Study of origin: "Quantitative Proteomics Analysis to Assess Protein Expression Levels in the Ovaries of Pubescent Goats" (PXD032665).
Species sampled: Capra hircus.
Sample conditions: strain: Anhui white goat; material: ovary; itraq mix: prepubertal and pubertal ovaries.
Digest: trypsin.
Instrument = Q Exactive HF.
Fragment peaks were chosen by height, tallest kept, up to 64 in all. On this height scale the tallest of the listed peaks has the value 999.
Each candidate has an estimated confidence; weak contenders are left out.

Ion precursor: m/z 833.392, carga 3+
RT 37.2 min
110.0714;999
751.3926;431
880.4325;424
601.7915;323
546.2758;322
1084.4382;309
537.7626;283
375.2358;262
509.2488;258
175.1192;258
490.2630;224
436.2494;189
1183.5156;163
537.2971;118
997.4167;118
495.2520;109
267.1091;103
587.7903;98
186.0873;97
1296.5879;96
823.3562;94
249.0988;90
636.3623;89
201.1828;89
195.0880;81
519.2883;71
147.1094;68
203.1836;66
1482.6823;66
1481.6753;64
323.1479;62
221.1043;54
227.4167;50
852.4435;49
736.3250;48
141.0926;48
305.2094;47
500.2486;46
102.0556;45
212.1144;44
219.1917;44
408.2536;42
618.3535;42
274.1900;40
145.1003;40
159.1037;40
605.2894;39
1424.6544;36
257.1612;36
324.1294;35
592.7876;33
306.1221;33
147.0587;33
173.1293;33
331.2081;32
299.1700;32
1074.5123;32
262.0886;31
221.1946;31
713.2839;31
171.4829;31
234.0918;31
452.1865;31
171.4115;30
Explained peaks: 175.1192 [y1 +R], 274.1900 [y2 +V], 375.2358 [y3 +T], 490.2630 [y4 +D], 605.2894 [y5 +D], 736.3250 [y6 +M], 823.3562 [y7 +S], 997.4167 [y8 +C(+71.04)], 1084.4382 [y9 +S], 1183.5156 [y10 +V], 1296.5879 [y11 +L], 1424.6544 [y12 +Q], 1481.6753 [y13 +G], 436.2494 [b1 +(+304.21)-M], 537.2971 [b2 +T], 636.3623 [b3 +V], 751.3926 [b4 +D], 880.4325 [b5 +E], 509.2488 [b6++ +H], 1074.5123 [b7 +G], 537.7626 [b7++], 601.7915 [b8++ +Q], 257.1612 [y2-NH3], 519.2883 [b2-H2O], 618.3535 [b3-H2O], 500.2486 [b6-H2O++], 592.7876 [b8-H2O++], 408.2536 [a1], 852.4435 [a5], 186.0873 [internal GQ], 195.0880 [internal HG], 249.0988 [internal EH-H2O], 267.1091 [internal EH], 299.1700 [internal GQL], 323.1479 [internal HGQ], 324.1294 [internal EHG], 452.1865 [internal EHGQ], 102.0556 [immonium E], 110.0714 [immonium H], 305.2094 [intact tag], 1482.6823 [y13 M+1]
Assignment: (+304.21)-MTVDEHGQLVSC(+71.04)SMDDTVR [90%]
PTMs: an iTRAQ 8-plex tag on the N-terminus and propionamide on C12
Chemical formula: C94[13C]7H168N29[15N]O37S3
Calculated mass: 2497.1554 Da
Bonds covered: 18 of 18
Measured neutral mass: 2497.154 Da
Order not shown by the fragments: none